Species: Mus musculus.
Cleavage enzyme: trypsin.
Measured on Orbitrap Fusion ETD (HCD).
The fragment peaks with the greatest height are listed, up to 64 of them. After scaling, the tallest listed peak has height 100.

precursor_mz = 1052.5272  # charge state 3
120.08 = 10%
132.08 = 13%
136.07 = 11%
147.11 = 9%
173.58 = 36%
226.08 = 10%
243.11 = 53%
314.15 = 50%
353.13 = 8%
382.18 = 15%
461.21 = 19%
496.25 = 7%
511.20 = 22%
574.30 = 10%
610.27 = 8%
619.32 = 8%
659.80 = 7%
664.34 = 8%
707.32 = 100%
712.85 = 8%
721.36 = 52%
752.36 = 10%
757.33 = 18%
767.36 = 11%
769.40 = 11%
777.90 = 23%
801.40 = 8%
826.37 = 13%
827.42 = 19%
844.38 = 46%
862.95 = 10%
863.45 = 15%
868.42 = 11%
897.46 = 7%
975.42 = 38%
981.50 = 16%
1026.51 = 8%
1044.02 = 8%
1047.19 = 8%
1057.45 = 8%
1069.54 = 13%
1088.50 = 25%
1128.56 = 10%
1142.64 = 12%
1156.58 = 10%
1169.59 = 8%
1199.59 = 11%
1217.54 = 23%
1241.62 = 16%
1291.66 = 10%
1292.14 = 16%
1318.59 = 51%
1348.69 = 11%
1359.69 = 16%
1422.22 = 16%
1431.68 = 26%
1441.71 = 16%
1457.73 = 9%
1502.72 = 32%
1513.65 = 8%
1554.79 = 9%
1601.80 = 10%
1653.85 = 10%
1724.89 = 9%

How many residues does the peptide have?
30 residues in total.

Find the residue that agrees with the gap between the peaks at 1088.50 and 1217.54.
A residue mass of 129.04, that of glutamate (E), matches the observed gap of 129.04.

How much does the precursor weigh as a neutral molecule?
The expression (m/z − 1.00728) × 3 evaluates to 3154.560 Da.

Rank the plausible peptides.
{"NQAFLTGSHISVADLVAITELMHPVSAGC[Methylthio]K": "99%"}

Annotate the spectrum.
120.08 = imm(F); 147.11 = y1; 226.08 = b2-NH3; 243.11 = b2; 314.15 = b3; 353.13 = y3; 461.21 = b4; 511.20 = y5; 574.30 = b5; 610.27 = y6; 619.32 = b12-H2O^2+; 659.80 = y12^2+; 707.32 = y7; 721.36 = b14^2+; 777.90 = b15^2+; 801.40 = y15^2+; 826.37 = y8-H2O; 827.42 = b16^2+; 844.38 = y8; 862.95 = b17^2+; 863.45 = b17^2+ isotope; 975.42 = y9; 1044.02 = y20^2+; 1069.54 = b10; 1088.50 = y10; 1156.58 = b11; 1217.54 = y11; 1318.59 = y12; 1422.22 = b28-NH3^2+; 1431.68 = y13; 1441.71 = b14; 1502.72 = y14; 1554.79 = b15; 1653.85 = b16; 1724.89 = b17

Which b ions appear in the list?
b2, b3, b4, b5, b10, b11, b14, b15, b16 and b17.

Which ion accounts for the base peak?
You are looking at y7 at m/z 707.32, which corresponds to the last 7 residues (PVSAGCK), charge 1+.